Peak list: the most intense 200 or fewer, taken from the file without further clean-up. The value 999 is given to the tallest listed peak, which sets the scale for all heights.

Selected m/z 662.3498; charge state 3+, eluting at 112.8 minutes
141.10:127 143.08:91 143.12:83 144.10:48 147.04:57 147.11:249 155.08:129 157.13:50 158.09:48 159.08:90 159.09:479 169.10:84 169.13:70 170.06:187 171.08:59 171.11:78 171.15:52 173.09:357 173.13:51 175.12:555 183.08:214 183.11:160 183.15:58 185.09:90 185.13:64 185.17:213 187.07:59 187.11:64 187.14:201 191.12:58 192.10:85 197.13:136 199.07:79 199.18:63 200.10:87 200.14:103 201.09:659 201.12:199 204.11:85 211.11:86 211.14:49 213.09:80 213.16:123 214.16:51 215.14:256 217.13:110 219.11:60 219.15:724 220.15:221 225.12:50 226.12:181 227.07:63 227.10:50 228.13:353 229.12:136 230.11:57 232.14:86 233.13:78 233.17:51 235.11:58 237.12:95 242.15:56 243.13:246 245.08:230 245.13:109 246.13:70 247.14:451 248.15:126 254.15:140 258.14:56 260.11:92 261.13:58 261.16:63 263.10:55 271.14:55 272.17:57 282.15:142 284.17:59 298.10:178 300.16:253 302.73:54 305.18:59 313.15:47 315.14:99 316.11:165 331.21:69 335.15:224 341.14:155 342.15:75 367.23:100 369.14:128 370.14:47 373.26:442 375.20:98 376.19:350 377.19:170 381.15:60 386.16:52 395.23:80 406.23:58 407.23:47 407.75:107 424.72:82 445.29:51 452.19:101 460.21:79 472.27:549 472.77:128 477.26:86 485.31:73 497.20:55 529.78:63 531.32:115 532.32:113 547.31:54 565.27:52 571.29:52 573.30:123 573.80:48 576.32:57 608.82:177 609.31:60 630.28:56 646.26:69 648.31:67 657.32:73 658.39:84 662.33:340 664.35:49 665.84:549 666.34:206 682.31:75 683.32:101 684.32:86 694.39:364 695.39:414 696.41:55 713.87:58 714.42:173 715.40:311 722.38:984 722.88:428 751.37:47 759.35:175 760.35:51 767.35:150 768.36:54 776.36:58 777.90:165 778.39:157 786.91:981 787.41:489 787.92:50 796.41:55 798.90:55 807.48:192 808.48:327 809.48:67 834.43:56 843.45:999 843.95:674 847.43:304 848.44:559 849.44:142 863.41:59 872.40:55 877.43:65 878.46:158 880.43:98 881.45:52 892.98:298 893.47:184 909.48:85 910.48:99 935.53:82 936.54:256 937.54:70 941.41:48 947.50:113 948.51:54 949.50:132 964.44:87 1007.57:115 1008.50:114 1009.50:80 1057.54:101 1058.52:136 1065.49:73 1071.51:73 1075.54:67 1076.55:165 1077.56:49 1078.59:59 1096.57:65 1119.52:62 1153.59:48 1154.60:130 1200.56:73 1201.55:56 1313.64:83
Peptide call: EAVLELNASDERGIDVVR
ID confidence: 0.99
PTMs: none | Error: +2.5 ppm | Matched intensity: 36% | Backbone bonds with an ion: 13 of 17 | Species: Caenorhabditis elegans | Order not fixed by the main ion series: E1-A2, G13-D15
Peaks accounted for: 158.09 (y1-NH3), 173.09 (a2), 175.12 (y1), 183.08 (b2-H2O), 201.09 (b2), 282.15 (b3-H2O), 300.16 (b3), 373.26 (y3), 395.23 (b4-H2O), 407.75 (y7++), 472.27 (y8++), 472.77 (y8++ 13C), 529.78 (y9++), 573.30 (y10++), 573.80 (y10++ 13C), 608.82 (y11++), 657.32 (y12-NH3++), 658.39 (y6), 665.84 (y12++), 666.34 (y12++ 13C), 713.87 (y13-NH3++), 722.38 (y13++), 722.88 (y13++ 13C), 777.90 (y14-H2O++), 778.39 (y14-NH3++), 786.91 (y14++), 787.41 (y14++ 13C), 843.45 (y15++), 843.95 (y15++ 13C), 847.43 (b16-H2O++), 892.98 (y16++), 893.47 (y16++ 13C), 1313.64 (y12-NH3)

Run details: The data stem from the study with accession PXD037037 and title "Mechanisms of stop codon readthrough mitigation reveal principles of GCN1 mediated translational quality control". Organisms in this study: Caenorhabditis elegans and Homo sapiens. The protease here was trypsin. The measurements used Q Exactive HF as the mass spectrometer and HCD for fragmentation.